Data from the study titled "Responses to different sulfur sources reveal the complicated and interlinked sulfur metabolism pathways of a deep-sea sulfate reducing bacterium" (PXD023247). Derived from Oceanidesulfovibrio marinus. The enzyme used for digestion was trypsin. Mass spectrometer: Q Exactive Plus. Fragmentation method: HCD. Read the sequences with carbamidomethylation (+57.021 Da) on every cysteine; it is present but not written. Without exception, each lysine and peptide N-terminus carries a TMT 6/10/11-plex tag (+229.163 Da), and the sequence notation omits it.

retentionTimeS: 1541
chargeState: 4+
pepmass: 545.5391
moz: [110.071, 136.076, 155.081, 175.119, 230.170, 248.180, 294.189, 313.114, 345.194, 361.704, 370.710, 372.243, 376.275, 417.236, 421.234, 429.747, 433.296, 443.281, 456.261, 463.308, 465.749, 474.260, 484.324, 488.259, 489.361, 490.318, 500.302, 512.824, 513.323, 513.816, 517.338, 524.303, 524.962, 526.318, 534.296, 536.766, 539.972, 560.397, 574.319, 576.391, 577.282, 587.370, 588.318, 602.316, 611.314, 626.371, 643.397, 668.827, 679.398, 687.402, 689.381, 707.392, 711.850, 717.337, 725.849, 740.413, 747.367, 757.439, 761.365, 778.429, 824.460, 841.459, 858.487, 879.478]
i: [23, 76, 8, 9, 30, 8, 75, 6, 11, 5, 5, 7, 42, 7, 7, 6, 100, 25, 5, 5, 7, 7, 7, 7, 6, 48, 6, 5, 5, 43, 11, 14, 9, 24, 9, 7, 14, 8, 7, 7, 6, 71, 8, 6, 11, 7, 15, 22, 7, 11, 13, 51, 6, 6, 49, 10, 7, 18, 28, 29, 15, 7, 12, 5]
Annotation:
110.071 → imm. H
155.081 → int(GP)
230.170 → cleaved tag
294.189 → y4²⁺
376.275 → y1
433.296 → y2
490.318 → y3
574.319 → b3
587.370 → y4
611.314 → b9²⁺
668.827 → b10²⁺
687.402 → b4
717.337 → b11-NH3²⁺
725.849 → b11²⁺
761.365 → b12²⁺
824.460 → b5
First choice: GTWIHGPNEDNAAPGGK, probability 0.99
Mods: only the fixed ones | Formula: C90[13C]8H149N25[15N]2O29 | Share of listed intensity explained: 48% | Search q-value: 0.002 | Precursor neutral mass: 2178.127 Da | Residues the ladder does not order: G1-W3, G6-E9